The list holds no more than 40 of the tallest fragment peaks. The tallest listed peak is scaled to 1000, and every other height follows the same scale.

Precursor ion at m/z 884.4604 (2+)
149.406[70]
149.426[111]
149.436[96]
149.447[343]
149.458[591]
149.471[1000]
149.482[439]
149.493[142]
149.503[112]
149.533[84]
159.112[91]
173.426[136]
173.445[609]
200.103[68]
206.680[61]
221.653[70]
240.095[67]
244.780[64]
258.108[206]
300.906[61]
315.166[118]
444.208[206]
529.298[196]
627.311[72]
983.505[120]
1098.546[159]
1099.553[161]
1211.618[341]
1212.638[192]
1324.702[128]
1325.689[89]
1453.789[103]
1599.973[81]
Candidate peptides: {"SVQEIIDSTYEISKR": "fairly high, 90%"}
Chemical formula: C76H126N20O28
Calculated monoisotopic mass: 1766.9050 Da
Mass error: +0.7 ppm
Explained intensity: 21%
Cleavages seen: 5 of 14
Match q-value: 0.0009
Fragment ions: {"a2+": 159.112, "b3+": 315.166, "b4+": 444.208, "y8+": 983.505, "y9+": 1098.546, "y9+ 13C": 1099.553, "y10+": 1211.618, "y11+": 1324.702}

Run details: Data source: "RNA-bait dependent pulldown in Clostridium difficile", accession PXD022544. Sample species: Clostridioides difficile 630. Recorded for this sample: strain: 630; material: cell lysate; extract: RNA-bait pull-down eluate (streptavidin beads). The digestion used trypsin. Recorded with HCD fragmentation (instrument: Orbitrap Fusion).